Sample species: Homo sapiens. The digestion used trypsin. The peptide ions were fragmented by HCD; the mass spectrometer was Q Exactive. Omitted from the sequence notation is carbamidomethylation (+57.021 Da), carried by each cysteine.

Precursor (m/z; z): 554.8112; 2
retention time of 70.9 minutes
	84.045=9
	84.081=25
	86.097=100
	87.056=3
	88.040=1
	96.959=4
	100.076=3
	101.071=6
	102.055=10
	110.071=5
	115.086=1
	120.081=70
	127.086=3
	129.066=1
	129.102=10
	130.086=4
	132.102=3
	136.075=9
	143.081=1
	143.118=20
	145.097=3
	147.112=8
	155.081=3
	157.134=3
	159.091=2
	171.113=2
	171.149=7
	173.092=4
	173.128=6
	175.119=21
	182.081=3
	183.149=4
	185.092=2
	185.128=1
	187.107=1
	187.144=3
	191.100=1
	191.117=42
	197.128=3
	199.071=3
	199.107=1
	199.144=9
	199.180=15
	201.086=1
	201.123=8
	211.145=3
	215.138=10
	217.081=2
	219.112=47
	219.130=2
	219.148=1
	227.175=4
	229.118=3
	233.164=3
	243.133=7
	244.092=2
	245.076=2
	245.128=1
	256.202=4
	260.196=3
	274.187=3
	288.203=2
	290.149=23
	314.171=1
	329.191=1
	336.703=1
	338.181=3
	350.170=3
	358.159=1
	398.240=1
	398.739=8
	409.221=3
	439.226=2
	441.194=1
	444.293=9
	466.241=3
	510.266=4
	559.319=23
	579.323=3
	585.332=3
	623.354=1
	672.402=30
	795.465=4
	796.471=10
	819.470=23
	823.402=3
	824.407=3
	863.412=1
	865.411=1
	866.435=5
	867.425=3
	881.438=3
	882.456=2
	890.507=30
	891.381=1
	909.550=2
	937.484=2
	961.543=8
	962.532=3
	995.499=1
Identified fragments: y1 +R = 175.119 | y2 +V = 274.187 | y3 +K(+42.01) = 444.293 | y4 +D = 559.319 | y5 +I = 672.402 | y5++ = 336.703 | y6 +F = 819.470 | y7 +A = 890.507 | y8 +A = 961.543 | b2 +FA = 219.112 | b3 +A = 290.149 | a2 = 191.117 | int. AA-CO = 115.086 | int. AA = 143.081 | int. ID-CO = 201.123 | int. ID = 229.118 | imm(L/I) = 86.097 | imm(D) = 88.040 | imm(F) = 120.081 | imm(K(ac)) = 143.118
Sequence: FAAFIDK(+42.01)VR (90%)
Elemental formula: C53H81N13O13
Mass error: +0.2 ppm
Explained intensity: 60%
Cleavages seen: 8 of 8
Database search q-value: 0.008